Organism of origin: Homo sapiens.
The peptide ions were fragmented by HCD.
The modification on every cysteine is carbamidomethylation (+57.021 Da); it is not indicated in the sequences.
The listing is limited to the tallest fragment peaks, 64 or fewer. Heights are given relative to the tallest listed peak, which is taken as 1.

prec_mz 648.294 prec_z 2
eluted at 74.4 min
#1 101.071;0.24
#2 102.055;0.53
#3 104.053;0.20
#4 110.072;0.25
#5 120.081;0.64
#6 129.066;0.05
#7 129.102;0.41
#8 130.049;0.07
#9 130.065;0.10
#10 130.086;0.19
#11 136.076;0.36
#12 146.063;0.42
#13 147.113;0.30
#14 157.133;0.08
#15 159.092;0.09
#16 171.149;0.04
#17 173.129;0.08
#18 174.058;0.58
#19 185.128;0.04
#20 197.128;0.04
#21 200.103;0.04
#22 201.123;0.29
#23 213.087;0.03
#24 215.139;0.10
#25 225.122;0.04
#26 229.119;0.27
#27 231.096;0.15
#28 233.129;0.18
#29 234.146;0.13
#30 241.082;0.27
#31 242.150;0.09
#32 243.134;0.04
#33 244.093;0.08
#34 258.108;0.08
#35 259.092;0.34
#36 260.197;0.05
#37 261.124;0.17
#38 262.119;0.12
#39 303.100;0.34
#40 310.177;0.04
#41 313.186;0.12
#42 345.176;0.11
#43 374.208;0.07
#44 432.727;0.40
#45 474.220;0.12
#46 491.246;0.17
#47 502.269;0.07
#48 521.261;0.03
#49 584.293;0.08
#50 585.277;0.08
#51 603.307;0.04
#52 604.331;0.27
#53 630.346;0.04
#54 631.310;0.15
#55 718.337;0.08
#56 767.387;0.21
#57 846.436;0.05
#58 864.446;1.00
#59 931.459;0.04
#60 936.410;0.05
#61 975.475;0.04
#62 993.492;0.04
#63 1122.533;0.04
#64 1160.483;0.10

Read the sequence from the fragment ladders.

Precursor m/z 648.294 at 2+ works out to 1294.573 Da neutral mass.

y ions, from the C-terminus, starting at water plus a proton (19.018):
y1 147.113: +128.095 = K
y2 234.146: +87.033 = S
y4 491.246: +257.100 = maybe A + W, or C(+57.02) + P, or E + Q; order not shown
y5 604.331: +113.085 = L/I
y6 767.387: +163.056 = Y
y7 864.446: +97.059 = P
y8 993.492: +129.046 = E
y9 1122.533: +129.041 = E
What remains between the final y ion and the whole peptide (MH+)? 173.05 = M with the terminal +42.01

The b ions, taken from the N-terminus, build up from a proton (1.007):
b1 174.058: +173.051 = M with the terminal +42.01
b2 303.100: +129.042 = E

So far the sequence reads [Acetyl]-MEEPYL[gap 257.100]SK, with masses in place of the unread parts. L is written for L/I.

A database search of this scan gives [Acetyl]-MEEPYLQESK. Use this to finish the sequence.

257.100 Da is QE, whose residues add up to 257.101.
The peptide's calculated mass is 1294.575 Da.

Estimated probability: 99%
Identified fragments: 101.071 imm Q, 102.055 imm E, 104.053 imm M, 129.102 y1-H2O, 130.086 y1-NH3, 136.076 imm Y, 146.063 a1, 147.113 y1, 174.058 b1, 231.096 int(EE-CO), 233.129 int(PY-CO), 234.146 y2, 241.082 int(EE-H2O), 242.150 int(LQ), 258.108 int(QE), 259.092 int(EE), 261.124 int(PY), 303.100 b2, 345.176 y3-H2O, 374.208 int(PYL), 432.727 y7^2, 474.220 y4-NH3, 491.246 y4, 502.269 int(PYLQ), 604.331 y5, 631.310 int(PYLQE), 718.337 int(PYLQES), 767.387 y6, 846.436 y7-H2O, 864.446 y7, 975.475 y8-H2O, 993.492 y8, 1122.533 y9